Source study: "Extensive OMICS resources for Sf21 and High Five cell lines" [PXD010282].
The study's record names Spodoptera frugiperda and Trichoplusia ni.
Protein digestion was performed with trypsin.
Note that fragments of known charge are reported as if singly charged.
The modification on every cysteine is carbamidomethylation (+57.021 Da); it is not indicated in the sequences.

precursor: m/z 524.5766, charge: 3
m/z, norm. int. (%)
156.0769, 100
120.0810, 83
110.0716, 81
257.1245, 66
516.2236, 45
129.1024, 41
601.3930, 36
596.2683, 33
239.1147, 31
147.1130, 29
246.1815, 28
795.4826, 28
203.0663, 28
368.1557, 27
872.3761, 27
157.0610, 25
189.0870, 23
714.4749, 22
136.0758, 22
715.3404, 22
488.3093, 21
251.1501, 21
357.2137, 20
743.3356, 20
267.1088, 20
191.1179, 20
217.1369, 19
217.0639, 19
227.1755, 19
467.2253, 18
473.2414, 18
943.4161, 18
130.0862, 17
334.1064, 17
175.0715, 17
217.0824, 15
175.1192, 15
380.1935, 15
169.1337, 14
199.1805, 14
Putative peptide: SELHEFEALMQTH
P(correct): 99%
Modifications: none
Molecular formula: C68H102N18O23S
Calculated mass: 1570.7086 Da
Matched intensity: 58%
Residues whose order the peaks leave open: S1-E2, L3-H4, M10-Q11
Matched peaks:
156.0769  y1
257.1245  y2
516.2236  y4
217.0824  b2
467.2253  b4
596.2683  b5
743.3356  b6
872.3761  b7
943.4161  b8
239.1147  y2-18
368.1557  y3-17
189.0870  a2
715.3404  a6
251.1501  int. LH
267.1088  int. HE
380.1935  int. ELH
110.0716  immonium H
120.0810  immonium F